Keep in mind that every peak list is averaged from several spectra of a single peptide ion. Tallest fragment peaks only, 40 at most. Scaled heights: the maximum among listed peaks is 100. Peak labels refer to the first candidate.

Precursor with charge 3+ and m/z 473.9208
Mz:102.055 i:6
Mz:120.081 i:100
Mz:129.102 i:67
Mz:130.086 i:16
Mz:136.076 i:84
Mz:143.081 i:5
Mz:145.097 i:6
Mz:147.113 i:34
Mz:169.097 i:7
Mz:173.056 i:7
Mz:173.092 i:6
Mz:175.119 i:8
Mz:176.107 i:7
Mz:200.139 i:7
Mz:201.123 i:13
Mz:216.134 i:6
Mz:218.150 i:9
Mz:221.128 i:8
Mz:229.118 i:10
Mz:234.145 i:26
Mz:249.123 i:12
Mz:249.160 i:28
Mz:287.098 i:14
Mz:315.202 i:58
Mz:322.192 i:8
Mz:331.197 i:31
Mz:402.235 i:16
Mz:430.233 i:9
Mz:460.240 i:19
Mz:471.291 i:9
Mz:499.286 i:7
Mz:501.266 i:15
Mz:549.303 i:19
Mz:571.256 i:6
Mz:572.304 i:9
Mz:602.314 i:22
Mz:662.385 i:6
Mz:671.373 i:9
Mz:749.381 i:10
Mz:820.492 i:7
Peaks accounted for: 147.113 [y1 +K], 218.150 [y2 +A], 315.202 [y3 +P], 430.233 [y4 +D], 501.266 [y5 +A], 602.314 [y6 +T], 749.381 [y7 +F], 173.092 [b2 +AT], 572.304 [b6], 671.373 [b7 +V], 129.102 [y1-H2O], 130.086 [y1-NH3], 200.139 [y2-H2O], 201.123 [y2-NH3], 145.097 [a2], 169.097 [int(PA)], 173.056 [int(DG)], 221.128 [int(FT-CO)], 249.123 [int(FT)], 120.081 [Imm-F]
Candidate peptides:
- ATKVDGVFTADPAK: 99%
Backbone bonds with an ion: 9 of 13 | Protein: Uridylate kinase (pyrH, P0A7E9) | Location: 164-177 | Organism: Escherichia coli

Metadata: The sample was prepared from Escherichia coli. Acquired with HCD fragmentation.